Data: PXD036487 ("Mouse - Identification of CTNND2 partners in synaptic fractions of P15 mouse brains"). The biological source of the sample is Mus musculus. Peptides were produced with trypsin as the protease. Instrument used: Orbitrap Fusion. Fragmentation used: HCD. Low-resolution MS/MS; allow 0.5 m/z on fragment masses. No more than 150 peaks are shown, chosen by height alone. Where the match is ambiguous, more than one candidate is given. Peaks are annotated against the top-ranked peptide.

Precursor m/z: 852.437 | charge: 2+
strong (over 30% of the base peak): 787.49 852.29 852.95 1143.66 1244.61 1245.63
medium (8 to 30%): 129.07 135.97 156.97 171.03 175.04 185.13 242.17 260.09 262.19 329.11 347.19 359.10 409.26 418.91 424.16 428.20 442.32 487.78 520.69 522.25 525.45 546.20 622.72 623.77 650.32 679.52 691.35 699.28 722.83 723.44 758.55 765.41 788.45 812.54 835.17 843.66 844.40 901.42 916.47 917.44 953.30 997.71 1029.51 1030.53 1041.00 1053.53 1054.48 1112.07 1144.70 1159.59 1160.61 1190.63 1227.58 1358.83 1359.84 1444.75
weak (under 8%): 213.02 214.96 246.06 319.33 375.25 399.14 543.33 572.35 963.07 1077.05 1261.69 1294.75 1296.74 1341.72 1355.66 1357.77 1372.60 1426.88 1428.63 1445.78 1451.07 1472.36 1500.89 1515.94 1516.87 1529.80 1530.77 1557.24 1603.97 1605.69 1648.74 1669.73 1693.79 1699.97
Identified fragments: 175.04: y1 +R, 246.06: y2 +A, 409.26: y3 +Y, 522.25: y4 +I, 650.32: y5 +Q, 787.49: y6 +H, 916.47: y7 +E, 1029.51: y8 +L, 1143.66: y9 +N, 572.35: y9++, 1244.61: y10 +T, 1357.77: y11 +L, 679.52: y11++, 1444.75: y12 +S, 722.83: y12++, 1515.94: y13 +A, 758.55: y13++, 260.09: b3 +STA, 347.19: b4 +S, 1529.80: b14, 765.41: b14++, 1227.58: y10-NH3, 171.03: b2-H2O, 242.17: b3-H2O, 329.11: b4-H2O, 442.32: b5-H2O, 543.33: b6-H2O, 843.66: precursor-H2O++, 135.97: imm Y, 1144.70: y9 isotope, 1245.63: y10 isotope, 1445.78: y12 isotope
Proposed sequence: STASLTNLEHQIYAR (confidence 0.99)
Modified residues: none; Monoisotopic mass: 1702.8638 Da; Explained intensity: 41%; Bond coverage: 13 of 14; Observed mass: 1702.859 Da; Stretches of unproven order: S1-T2